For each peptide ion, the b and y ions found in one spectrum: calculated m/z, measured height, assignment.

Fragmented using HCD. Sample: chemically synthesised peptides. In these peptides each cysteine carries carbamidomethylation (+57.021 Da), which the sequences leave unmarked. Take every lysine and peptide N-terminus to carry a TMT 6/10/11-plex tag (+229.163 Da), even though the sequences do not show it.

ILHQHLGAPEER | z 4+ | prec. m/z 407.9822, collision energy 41
moz = 175.119; abundance = 83; label = y1
moz = 265.632; abundance = 30; label = y4^2+
moz = 286.843; abundance = 3; label = b5^3+
moz = 297.202; abundance = 14; label = b3^2+
moz = 304.162; abundance = 57; label = y2
moz = 343.254; abundance = 71; label = b1
moz = 343.545; abundance = 1; label = b7^3+
moz = 361.232; abundance = 34; label = b4^2+
moz = 429.761; abundance = 29; label = b5^2+
moz = 433.204; abundance = 77; label = y3
moz = 456.338; abundance = 100; label = b2
moz = 486.303; abundance = 2; label = b6^2+
moz = 514.814; abundance = 8; label = b7^2+
moz = 530.257; abundance = 53; label = y4
moz = 593.397; abundance = 94; label = b3
moz = 601.294; abundance = 4; label = y5
moz = 658.315; abundance = 11; label = y6
moz = 721.456; abundance = 84; label = b4
moz = 771.400; abundance = 2; label = y7

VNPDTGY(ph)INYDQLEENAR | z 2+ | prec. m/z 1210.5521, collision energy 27
moz = 175.119; abundance = 12; label = y1
moz = 246.156; abundance = 6; label = y2
moz = 329.239; abundance = 60; label = b1
moz = 360.199; abundance = 17; label = y3
moz = 443.282; abundance = 100; label = b2
moz = 489.242; abundance = 25; label = y4
moz = 618.284; abundance = 9; label = y5
moz = 655.361; abundance = 71; label = b4
moz = 731.368; abundance = 9; label = y6
moz = 756.409; abundance = 11; label = b5
moz = 859.427; abundance = 66; label = y7
moz = 974.454; abundance = 10; label = y8
moz = 1046.436; abundance = 16; label = y17^2+
moz = 1056.460; abundance = 13; label = b7
moz = 1137.517; abundance = 7; label = y9
moz = 1169.544; abundance = 13; label = b8
moz = 1251.560; abundance = 15; label = y10
moz = 1364.644; abundance = 8; label = y11
moz = 1446.650; abundance = 8; label = b10
moz = 1561.677; abundance = 36; label = b11
moz = 1664.695; abundance = 7; label = y13
moz = 1765.743; abundance = 30; label = y14
moz = 1977.823; abundance = 30; label = y16

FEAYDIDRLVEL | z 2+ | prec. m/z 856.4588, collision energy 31
moz = 261.145; abundance = 3; label = y2
moz = 360.213; abundance = 2; label = y3
moz = 377.239; abundance = 28; label = b1
moz = 506.281; abundance = 36; label = b2
moz = 577.318; abundance = 19; label = b3
moz = 620.314; abundance = 40; label = b8^2+
moz = 629.398; abundance = 58; label = y5
moz = 668.343; abundance = 15; label = y11^2+
moz = 676.856; abundance = 15; label = b9^2+
moz = 726.390; abundance = 38; label = b10^2+
moz = 740.382; abundance = 14; label = b4
moz = 744.425; abundance = 11; label = y6
moz = 790.912; abundance = 82; label = b11^2+
moz = 855.409; abundance = 100; label = b5
moz = 857.509; abundance = 84; label = y7
moz = 968.493; abundance = 13; label = b6
moz = 972.536; abundance = 9; label = y8
moz = 1083.520; abundance = 34; label = b7
moz = 1135.599; abundance = 8; label = y9
moz = 1206.636; abundance = 23; label = y10
moz = 1335.679; abundance = 26; label = y11
moz = 1451.773; abundance = 2; label = b10

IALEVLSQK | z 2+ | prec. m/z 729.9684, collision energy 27
moz = 343.254; abundance = 100; label = b1
moz = 376.276; abundance = 43; label = y1
moz = 414.291; abundance = 56; label = b2
moz = 504.334; abundance = 30; label = y2
moz = 527.375; abundance = 47; label = b3
moz = 591.366; abundance = 66; label = y3
moz = 656.418; abundance = 62; label = b4
moz = 704.450; abundance = 67; label = y4
moz = 755.486; abundance = 66; label = b5
moz = 803.519; abundance = 56; label = y5
moz = 868.570; abundance = 50; label = b6
moz = 932.561; abundance = 29; label = y6
moz = 955.603; abundance = 21; label = b7
moz = 1045.646; abundance = 25; label = y7
moz = 1083.661; abundance = 11; label = b8
moz = 1116.683; abundance = 58; label = y8

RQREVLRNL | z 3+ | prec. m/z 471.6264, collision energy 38
moz = 132.102; abundance = 33; label = y1
moz = 246.145; abundance = 17; label = y2
moz = 335.719; abundance = 100; label = b3^2+
moz = 386.271; abundance = 33; label = b1
moz = 400.240; abundance = 33; label = b4^2+
moz = 402.246; abundance = 33; label = y3
moz = 450.275; abundance = 33; label = y7^2+
moz = 506.317; abundance = 67; label = b6^2+
moz = 515.330; abundance = 83; label = y4
moz = 584.367; abundance = 33; label = b7^2+
moz = 614.398; abundance = 67; label = y5
moz = 743.441; abundance = 67; label = y6

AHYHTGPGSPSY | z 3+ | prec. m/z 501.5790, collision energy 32
moz = 182.081; abundance = 92; label = y1
moz = 366.166; abundance = 35; label = y3
moz = 369.698; abundance = 22; label = b4^2+
moz = 420.222; abundance = 30; label = b5^2+
moz = 438.266; abundance = 22; label = b2
moz = 448.732; abundance = 58; label = b6^2+
moz = 497.259; abundance = 20; label = b7^2+
moz = 525.770; abundance = 67; label = b8^2+
moz = 569.286; abundance = 100; label = b9^2+
moz = 601.330; abundance = 43; label = b3
moz = 661.328; abundance = 30; label = b11^2+
moz = 738.388; abundance = 58; label = b4
moz = 839.436; abundance = 18; label = b5
moz = 896.458; abundance = 30; label = b6

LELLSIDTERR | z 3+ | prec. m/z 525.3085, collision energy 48
moz = 166.114; abundance = 23; label = y2^2+
moz = 175.119; abundance = 61; label = y1
moz = 230.635; abundance = 2; label = y3^2+
moz = 281.159; abundance = 25; label = y4^2+
moz = 331.220; abundance = 6; label = y2
moz = 338.672; abundance = 2; label = y5^2+
moz = 343.254; abundance = 29; label = b1
moz = 438.730; abundance = 2; label = y7^2+
moz = 472.297; abundance = 100; label = b2
moz = 495.272; abundance = 1; label = y8^2+
moz = 551.814; abundance = 1; label = y9^2+
moz = 561.310; abundance = 4; label = y4
moz = 585.381; abundance = 41; label = b3
moz = 676.337; abundance = 2; label = y5
moz = 698.465; abundance = 10; label = b4
moz = 785.497; abundance = 4; label = b5
moz = 876.453; abundance = 1; label = y7

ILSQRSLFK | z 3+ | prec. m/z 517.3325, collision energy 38
moz = 262.176; abundance = 5; label = y2^2+
moz = 318.718; abundance = 2; label = y3^2+
moz = 343.254; abundance = 33; label = b1
moz = 376.276; abundance = 59; label = y1
moz = 414.269; abundance = 34; label = b5^2+
moz = 456.338; abundance = 39; label = b2
moz = 457.785; abundance = 8; label = b6^2+
moz = 504.314; abundance = 5; label = y6^2+
moz = 514.327; abundance = 7; label = b7^2+
moz = 523.344; abundance = 100; label = y2
moz = 543.370; abundance = 28; label = b3
moz = 547.830; abundance = 11; label = y7^2+
moz = 587.861; abundance = 10; label = b8^2+
moz = 604.372; abundance = 46; label = y8^2+
moz = 636.428; abundance = 29; label = y3
moz = 671.429; abundance = 14; label = b4
moz = 723.460; abundance = 47; label = y4

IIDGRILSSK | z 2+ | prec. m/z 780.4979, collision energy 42
moz = 343.254; abundance = 66; label = b1
moz = 376.276; abundance = 31; label = y1
moz = 392.748; abundance = 3; label = b5^2+
moz = 456.338; abundance = 23; label = b2
moz = 463.308; abundance = 22; label = y2
moz = 466.808; abundance = 3; label = y6^2+
moz = 495.319; abundance = 100; label = y7^2+
moz = 550.340; abundance = 40; label = y3
moz = 552.832; abundance = 5; label = y8^2+
moz = 571.365; abundance = 71; label = b3
moz = 592.864; abundance = 2; label = b9^2+
moz = 609.374; abundance = 5; label = y9^2+
moz = 628.387; abundance = 5; label = b4
moz = 663.424; abundance = 29; label = y4
moz = 776.508; abundance = 18; label = y5
moz = 784.488; abundance = 16; label = b5
moz = 989.630; abundance = 37; label = y7
moz = 1010.656; abundance = 4; label = b7
moz = 1104.657; abundance = 5; label = y8
moz = 1184.720; abundance = 6; label = b9
moz = 1217.741; abundance = 10; label = y9

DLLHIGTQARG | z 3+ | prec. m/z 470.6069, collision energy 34
moz = 303.178; abundance = 2; label = y3
moz = 345.197; abundance = 14; label = b1
moz = 354.716; abundance = 38; label = b4^2+
moz = 411.258; abundance = 2; label = b5^2+
moz = 420.228; abundance = 6; label = y8^2+
moz = 431.236; abundance = 4; label = y4
moz = 439.768; abundance = 2; label = b6^2+
moz = 458.281; abundance = 36; label = b2
moz = 490.292; abundance = 1; label = b7^2+
moz = 532.284; abundance = 10; label = y5
moz = 571.365; abundance = 100; label = b3
moz = 589.305; abundance = 88; label = y6
moz = 702.389; abundance = 42; label = y7
moz = 708.424; abundance = 14; label = b4
moz = 839.448; abundance = 4; label = y8

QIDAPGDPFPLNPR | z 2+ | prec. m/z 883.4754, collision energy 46
moz = 175.119; abundance = 27; label = y1
moz = 272.172; abundance = 45; label = y2
moz = 358.229; abundance = 97; label = b1
moz = 386.215; abundance = 8; label = y3
moz = 471.313; abundance = 18; label = b2
moz = 499.299; abundance = 2; label = y4
moz = 586.340; abundance = 100; label = b3
moz = 596.352; abundance = 19; label = y5
moz = 657.377; abundance = 29; label = b4
moz = 743.420; abundance = 4; label = y6
moz = 754.430; abundance = 1; label = b5
moz = 811.451; abundance = 3; label = b6
moz = 840.473; abundance = 85; label = y7
moz = 926.478; abundance = 22; label = b7
moz = 1170.599; abundance = 1; label = b9
moz = 1180.611; abundance = 2; label = y11